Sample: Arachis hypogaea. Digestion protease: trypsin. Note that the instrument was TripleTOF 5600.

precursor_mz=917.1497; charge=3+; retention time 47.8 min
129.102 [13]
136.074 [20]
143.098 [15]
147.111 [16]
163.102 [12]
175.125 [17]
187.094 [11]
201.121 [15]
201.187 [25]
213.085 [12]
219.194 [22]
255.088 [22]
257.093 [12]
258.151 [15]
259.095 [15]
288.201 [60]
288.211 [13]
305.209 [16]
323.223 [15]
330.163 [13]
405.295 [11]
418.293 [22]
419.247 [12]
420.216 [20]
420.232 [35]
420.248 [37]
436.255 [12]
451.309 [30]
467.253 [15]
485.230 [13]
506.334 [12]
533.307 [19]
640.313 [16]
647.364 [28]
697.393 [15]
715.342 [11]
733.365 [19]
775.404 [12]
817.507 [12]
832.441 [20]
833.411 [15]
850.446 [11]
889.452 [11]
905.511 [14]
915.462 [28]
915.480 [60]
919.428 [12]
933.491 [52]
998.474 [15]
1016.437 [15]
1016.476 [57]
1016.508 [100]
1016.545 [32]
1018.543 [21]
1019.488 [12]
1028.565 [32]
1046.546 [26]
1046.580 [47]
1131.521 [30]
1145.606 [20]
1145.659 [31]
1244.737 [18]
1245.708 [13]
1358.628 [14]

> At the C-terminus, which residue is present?
Arginine [R].

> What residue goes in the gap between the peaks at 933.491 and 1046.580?
The spacing of 113.089 matches leucine or isoleucine (L/I), whose residue mass is 113.084.

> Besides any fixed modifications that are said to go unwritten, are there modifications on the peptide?
Yes. What should be reported: an iTRAQ 8-plex tag on the N-terminus.

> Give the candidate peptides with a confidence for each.
[+304.2054]-DINQGTLVVFNLDPSVSNEDLR [99%]

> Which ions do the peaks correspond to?
m/z 288.201: y2
m/z 305.209: whole tag
m/z 420.232: b1
m/z 485.230: PSVSN internal
m/z 647.364: b3
m/z 715.342: y6-H2O
m/z 832.441: b5
m/z 915.480: b6-H2O
m/z 933.491: b6
m/z 998.474: y9-H2O
m/z 1016.508: y9
m/z 1028.565: b7-H2O
m/z 1046.580: b7
m/z 1131.521: y10
m/z 1145.659: b8
m/z 1244.737: b9
m/z 1358.628: y12